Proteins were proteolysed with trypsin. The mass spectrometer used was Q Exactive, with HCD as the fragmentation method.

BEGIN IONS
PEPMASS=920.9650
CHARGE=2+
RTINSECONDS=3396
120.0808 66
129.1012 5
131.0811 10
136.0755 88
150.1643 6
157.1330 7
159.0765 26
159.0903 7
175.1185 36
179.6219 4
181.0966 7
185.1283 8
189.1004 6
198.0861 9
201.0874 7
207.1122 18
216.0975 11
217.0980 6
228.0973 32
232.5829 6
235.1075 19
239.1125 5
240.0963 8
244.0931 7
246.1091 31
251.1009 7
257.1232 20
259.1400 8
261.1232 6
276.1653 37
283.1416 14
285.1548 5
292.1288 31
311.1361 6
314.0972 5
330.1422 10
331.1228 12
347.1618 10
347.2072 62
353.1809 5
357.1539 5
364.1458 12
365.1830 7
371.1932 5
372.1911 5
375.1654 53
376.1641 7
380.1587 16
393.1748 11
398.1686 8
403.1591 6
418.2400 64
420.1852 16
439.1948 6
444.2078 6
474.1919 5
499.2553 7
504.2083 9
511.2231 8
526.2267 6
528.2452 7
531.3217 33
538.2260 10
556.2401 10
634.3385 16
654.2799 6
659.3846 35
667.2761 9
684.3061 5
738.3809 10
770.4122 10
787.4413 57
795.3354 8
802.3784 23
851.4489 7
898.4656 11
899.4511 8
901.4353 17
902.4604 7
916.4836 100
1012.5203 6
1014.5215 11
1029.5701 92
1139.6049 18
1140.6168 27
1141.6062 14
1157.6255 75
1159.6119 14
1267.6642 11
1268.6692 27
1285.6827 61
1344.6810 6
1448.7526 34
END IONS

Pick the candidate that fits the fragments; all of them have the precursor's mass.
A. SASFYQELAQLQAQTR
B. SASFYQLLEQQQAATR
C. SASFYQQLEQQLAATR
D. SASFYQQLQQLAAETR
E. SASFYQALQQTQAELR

C
The b and y ion matches total 10 for A, 12 for B, 17 for C, 12 for D and 9 for E.

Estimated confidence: 0.99
What each peak is: 120.0808 is F immonium | 131.0811 is a_2 | 136.0755 is Y immonium | 157.1330 is int. LA-CO | 159.0765 is b_2 | 175.1185 is y_1 | 185.1283 is int. LA | 207.1122 is int. SF-CO | 217.0980 is int. SF-H2O | 228.0973 is b_3-H2O | 235.1075 is int. SF | 246.1091 is b_3 | 257.1232 is int. QQ | 259.1400 is y_2-NH3 | 276.1653 is y_2 | 283.1416 is int. FY-CO | 292.1288 is int. YQ | 311.1361 is int. FY | 347.2072 is y_3 | 353.1809 is int. QLE-H2O | 365.1830 is a_4 | 371.1932 is int. QLE | 375.1654 is b_4-H2O | 380.1587 is int. SFY-H2O | 393.1748 is b_4 | 398.1686 is int. SFY | 418.2400 is y_4 | 420.1852 is int. YQQ | 439.1948 is int. FYQ | 526.2267 is int. SFYQ | 528.2452 is a_5 | 531.3217 is y_5 | 538.2260 is b_5-H2O | 556.2401 is b_5 | 634.3385 is y_11-H2O²⁺ | 659.3846 is y_6 | 667.2761 is b_6-NH3 | 684.3061 is b_6 | 770.4122 is y_7-NH3 | 787.4413 is y_7 | 795.3354 is b_7-NH3 | 898.4656 is y_8-H2O | 899.4511 is y_8-NH3 | 916.4836 is y_8 | 1029.5701 is y_9 | 1139.6049 is y_10-H2O | 1140.6168 is y_10-NH3 | 1157.6255 is y_10 | 1267.6642 is y_11-H2O | 1268.6692 is y_11-NH3 | 1285.6827 is y_11 | 1448.7526 is y_12